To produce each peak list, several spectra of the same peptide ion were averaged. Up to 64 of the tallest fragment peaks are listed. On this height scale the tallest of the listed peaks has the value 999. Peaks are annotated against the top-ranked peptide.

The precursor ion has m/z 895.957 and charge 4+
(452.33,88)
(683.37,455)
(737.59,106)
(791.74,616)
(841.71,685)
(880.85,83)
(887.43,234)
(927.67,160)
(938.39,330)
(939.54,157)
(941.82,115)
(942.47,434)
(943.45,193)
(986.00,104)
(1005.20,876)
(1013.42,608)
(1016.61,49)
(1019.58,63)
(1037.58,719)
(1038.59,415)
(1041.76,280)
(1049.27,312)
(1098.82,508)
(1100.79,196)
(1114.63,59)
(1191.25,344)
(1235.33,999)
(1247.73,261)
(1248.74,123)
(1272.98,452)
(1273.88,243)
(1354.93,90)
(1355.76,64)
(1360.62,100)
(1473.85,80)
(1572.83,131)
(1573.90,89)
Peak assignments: {"y5": 683.37, "y7": 942.47, "y8": 1013.42, "y18^2+": 1005.20, "y23^2+": 1272.98, "b1": 452.33, "b5": 938.39, "b6": 1037.58, "b8": 1247.73, "b10": 1473.85, "b10^2+": 737.59, "b11": 1572.83, "b20^2+": 1235.33, "y17-H2O^2+": 927.67, "b6-H2O": 1019.58, "b5 isotope": 939.54, "y7 isotope": 943.45, "b6 isotope": 1038.59, "b8 isotope": 1248.74, "b11 isotope": 1573.90}
Best candidate: [iTRAQ8plex]-FEEVEVPLLIVHGGGDVVC[Carbamidomethyl]DVAC[Carbamidomethyl]VEELHR
Reliability: probable
PTMs: an iTRAQ 8-plex tag on the N-terminus, carbamidomethylation on C19 and carbamidomethylation on C23 | Calculated monoisotopic mass: 3579.8008 Da | Matched intensity: 62% | Stretches of unproven order: E2-E5, P7-L8, H12-D20, C23-V24, E25-R29

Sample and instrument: Taxon: Arabidopsis thaliana. The spectra were recorded with CID fragmentation. The fragment scans are low resolution (about ±0.5 m/z).